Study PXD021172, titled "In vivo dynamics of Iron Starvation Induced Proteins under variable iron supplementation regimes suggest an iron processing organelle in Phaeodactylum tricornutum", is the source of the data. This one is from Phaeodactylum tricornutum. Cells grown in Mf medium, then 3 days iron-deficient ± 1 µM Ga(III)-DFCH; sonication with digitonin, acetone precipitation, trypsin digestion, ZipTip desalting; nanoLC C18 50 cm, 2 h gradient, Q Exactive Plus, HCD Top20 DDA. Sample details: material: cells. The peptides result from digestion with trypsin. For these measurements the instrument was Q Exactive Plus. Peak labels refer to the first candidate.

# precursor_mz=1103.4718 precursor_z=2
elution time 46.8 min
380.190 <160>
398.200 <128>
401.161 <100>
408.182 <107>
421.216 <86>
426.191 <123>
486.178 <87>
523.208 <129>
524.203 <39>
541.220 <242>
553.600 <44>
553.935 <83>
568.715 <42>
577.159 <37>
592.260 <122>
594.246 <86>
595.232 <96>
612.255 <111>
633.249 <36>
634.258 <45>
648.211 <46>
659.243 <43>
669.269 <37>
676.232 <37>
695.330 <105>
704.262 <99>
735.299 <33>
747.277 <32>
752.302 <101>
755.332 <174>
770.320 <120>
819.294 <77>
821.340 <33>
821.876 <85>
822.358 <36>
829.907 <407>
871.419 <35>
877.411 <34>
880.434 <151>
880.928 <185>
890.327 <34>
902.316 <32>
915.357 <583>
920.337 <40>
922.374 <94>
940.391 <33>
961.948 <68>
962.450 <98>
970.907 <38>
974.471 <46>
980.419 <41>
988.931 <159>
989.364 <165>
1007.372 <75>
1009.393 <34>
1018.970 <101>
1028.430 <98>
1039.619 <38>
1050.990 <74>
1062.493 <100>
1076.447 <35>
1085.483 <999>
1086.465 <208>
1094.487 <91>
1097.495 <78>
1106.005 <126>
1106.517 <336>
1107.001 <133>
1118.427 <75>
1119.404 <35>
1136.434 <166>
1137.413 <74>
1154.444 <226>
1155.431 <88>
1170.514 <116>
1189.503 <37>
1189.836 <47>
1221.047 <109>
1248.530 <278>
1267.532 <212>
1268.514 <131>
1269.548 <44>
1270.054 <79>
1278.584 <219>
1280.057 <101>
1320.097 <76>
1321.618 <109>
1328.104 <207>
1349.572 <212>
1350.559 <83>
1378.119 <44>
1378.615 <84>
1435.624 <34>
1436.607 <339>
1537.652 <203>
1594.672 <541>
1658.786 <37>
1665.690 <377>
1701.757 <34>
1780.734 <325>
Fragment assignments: y5 = 592.260, y6 = 755.332, y7 = 915.357, y8 = 1028.430, y9 = 1085.483, y10 = 1248.530, y11 = 1349.572, y12 = 1436.607, y13 = 1537.652, y14 = 1594.672, y15 = 1665.690, y16 = 1780.734, y18(2+) = 988.931, b4 = 426.191, b5 = 541.220, b6 = 612.255, b7 = 669.269, b8 = 770.320, y18-17(2+) = 980.419, b4-18 = 408.182, b5-18 = 523.208, b6-18 = 594.246, b8-18 = 752.302, b10-18 = 940.391, a4 = 398.200, p-18(2+) = 1094.487
Candidates, best first: {"D(+57.02)GPVDAGTSTYGIC(+57.02)YNSESR": "35%", "(+57.02)-DGPVDAGTSTYGIC(+57.02)YNSESR": "30%", "none of these": "35%"}